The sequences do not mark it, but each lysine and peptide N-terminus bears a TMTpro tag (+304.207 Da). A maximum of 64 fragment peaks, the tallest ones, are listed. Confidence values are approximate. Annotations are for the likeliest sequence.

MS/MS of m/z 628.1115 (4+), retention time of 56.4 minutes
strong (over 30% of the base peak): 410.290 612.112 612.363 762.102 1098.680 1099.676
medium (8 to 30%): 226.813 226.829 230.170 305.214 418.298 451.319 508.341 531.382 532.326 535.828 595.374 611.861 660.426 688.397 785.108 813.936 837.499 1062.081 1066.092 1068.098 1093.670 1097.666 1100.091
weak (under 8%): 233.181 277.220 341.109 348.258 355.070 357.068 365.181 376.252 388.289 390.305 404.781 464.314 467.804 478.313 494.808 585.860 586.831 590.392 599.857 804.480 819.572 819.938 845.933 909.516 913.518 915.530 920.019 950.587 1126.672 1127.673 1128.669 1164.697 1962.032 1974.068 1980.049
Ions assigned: 819.572 y4, 410.290 y4 2+, 467.804 y5 2+ +D, 532.326 y6 2+ +E, 1164.697 y7 +T, 376.252 b1 +A, 404.781 b2 2+ +K, 478.313 b3 2+ +F, 535.828 b4 2+ +D, 599.857 b5 2+ +Q, 845.933 b9 2+, 590.392 y2-NH3, 348.258 a1, 612.112 parent-CH4SO 4+, 305.214 tag ion, 612.363 parent-CH4SO 4+ isotope
First choice: AKFDQM(+15.99)TEDLVKR
Reliability: good, 90%
Mods: oxidation on M6; Formula: C92[13C]21H188N22[15N]6O32S; Calculated monoisotopic mass: 2508.4192 Da; Error: -0.9 ppm; Explained intensity: 34%; Backbone bonds with an ion: 9 of 12; Source protein: Chaperone protein DnaK (dnaK, Q6MNF8); Protein positions: 295-307; Observed mass: 2508.417 Da; Stretches of unproven order: L10-R13

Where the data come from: The biological material was derived from Bdellovibrio bacteriovorus HD100. Sample conditions: strain: HD100 and K-12 MG1655; material: cell pellet; genotype: wild type; medium: Ca/HEPES buffer. Digestion enzyme: trypsin. The data come from Orbitrap Fusion Lumos.